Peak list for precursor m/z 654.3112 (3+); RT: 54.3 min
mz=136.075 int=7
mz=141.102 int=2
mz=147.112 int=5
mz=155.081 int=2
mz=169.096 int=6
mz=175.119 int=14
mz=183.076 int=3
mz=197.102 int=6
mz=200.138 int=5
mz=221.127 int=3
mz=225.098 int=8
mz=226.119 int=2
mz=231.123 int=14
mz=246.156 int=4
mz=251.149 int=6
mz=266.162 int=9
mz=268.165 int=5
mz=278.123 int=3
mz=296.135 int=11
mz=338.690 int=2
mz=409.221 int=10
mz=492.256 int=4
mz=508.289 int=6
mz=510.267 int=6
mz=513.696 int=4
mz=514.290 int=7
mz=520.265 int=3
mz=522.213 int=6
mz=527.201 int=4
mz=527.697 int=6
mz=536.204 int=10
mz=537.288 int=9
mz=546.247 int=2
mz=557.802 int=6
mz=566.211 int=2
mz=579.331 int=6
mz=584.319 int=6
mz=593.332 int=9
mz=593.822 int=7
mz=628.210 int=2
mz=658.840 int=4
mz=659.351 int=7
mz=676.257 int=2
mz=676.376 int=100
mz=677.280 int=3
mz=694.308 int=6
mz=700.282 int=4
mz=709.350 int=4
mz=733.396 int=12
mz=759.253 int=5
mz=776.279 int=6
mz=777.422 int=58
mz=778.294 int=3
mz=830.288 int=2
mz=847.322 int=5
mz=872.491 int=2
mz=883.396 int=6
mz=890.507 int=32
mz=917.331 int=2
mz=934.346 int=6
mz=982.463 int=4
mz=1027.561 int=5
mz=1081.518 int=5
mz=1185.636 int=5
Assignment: KHNNC[Trioxidation]MASHLTPAVYAR [0.85]
Elemental formula: C81H129N27O26S2 | Calculated monoisotopic mass: 1959.9043 Da | Backbone bonds with an ion: 13 of 16 | Protein: Creatine kinase U-type, mitochondrial (CKMT1A, P12532)
Peak labels:
  175.119 y1
  246.156 y2
  409.221 y3
  508.289 y4
  579.331 y5
  676.376 y6
  338.690 y6 2+
  777.422 y7
  890.507 y8
  1027.561 y9
  514.290 y9 2+
  557.802 y10 2+
  1185.636 y11
  593.332 y11 2+
  658.840 y12 2+
  266.162 b2
  776.279 b6
  847.322 b7
  934.346 b8
  536.204 b9 2+
  659.351 y6-NH3
  872.491 y8-H2O
  584.319 y11-H2O 2+
  628.210 b5-NH3
  759.253 b6-NH3
  830.288 b7-NH3
  917.331 b8-NH3
  527.201 b9-H2O 2+
  527.697 b9-NH3 2+
  141.102 PA-CO internal
  169.096 PA internal
  197.102 SH-CO internal
  225.098 SH internal
  251.149 HL internal
  268.165 PAV internal
  278.123 ASH-H2O internal
  296.135 ASH internal
  136.075 imm(Y)

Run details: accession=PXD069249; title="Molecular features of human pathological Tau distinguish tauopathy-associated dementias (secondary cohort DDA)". Biological source: Homo sapiens. Sample conditions: material: brain tissue, Brodmann area 39; extract: sarkosyl-insoluble fraction; clinical group: corticobasal degeneration. Peptides were generated by digestion with trypsin. Setup: Q Exactive HF, HCD.